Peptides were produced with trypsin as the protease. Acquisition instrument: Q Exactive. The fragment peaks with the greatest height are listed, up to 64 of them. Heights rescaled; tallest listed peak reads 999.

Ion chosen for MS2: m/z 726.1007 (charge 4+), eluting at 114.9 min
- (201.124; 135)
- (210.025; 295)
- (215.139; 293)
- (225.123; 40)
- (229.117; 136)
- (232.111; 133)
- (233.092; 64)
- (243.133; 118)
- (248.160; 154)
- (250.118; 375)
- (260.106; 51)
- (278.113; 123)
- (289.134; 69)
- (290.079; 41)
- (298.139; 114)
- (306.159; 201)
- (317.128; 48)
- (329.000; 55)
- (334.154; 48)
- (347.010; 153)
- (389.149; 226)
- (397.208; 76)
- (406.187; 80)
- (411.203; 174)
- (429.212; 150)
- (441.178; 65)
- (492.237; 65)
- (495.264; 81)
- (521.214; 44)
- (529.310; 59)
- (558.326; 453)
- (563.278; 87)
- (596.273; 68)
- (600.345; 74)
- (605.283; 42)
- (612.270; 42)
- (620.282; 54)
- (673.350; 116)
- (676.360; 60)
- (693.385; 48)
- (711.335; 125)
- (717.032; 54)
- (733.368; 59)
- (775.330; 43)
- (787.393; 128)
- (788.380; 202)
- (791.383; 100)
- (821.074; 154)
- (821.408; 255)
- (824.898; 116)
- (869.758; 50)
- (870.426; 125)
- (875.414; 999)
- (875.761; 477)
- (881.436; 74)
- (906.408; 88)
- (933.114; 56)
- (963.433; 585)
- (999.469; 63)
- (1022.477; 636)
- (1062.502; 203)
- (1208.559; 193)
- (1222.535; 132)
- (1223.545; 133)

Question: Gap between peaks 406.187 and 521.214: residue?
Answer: Here the gap is 115.027, a match for aspartate (D) with its residue mass of 115.027.

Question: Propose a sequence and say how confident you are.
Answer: NYYTPDRMVLAGVGVEHEHLVDC(cam)AR (99%)

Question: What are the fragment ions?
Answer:
406.187,y3
521.214,y4
620.282,y5
733.368,y6
870.426,y7
999.469,y8
711.335,y12^2+
824.898,y15^2+
881.436,y16^2+
787.393,y21^3+
821.074,y22^3+
278.113,b2
441.178,b3
260.106,b2-H2O
250.118,a2
821.408,y22^3+ M+1
Apparently also in the isolation window: ELWFSDDPNVTK/2 at m/z 725.85, with b2 243.133, y2 248.160, b3 429.212, y5 558.326, y6 673.350, y7 788.380, y8 875.414, y9 1022.477, y10 1208.559